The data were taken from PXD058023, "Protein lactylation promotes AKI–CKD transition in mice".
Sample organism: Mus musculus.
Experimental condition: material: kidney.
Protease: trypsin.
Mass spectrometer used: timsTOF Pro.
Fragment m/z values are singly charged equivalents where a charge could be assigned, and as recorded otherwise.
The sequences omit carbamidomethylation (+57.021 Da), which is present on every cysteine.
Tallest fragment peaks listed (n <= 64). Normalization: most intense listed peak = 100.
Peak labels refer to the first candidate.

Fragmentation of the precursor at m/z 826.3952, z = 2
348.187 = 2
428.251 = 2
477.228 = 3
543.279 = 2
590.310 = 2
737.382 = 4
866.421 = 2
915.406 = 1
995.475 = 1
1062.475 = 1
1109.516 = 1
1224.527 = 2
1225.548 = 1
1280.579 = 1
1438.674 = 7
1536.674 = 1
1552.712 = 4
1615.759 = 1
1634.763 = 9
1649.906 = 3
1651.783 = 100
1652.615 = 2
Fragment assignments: 348.19 is y3 +SNK, 477.23 is y4 +E, 590.31 is y5 +L, 737.38 is y6 +F, 866.42 is y7 +E, 995.48 is y8 +E, 1109.52 is y9 +N, 1224.53 is y10 +D, 1438.67 is y11 +K[+86.0368], 1552.71 is y12 +N, 428.25 is b3 +VNK[+86.0368], 543.28 is b4 +D, 915.41 is b7 +NEE, 1062.48 is b8 +F, 1651.78 is parent
Shortlist:
* VNK[+86.0368]DNEEFLESNK [very likely]
Elemental formula: C70H110N18O28
Error: +1.3 ppm
Share of listed intensity explained: 88%
Bond coverage: 10 of 12
Protein's organism: Mus musculus
Precursor neutral mass: 1650.776 Da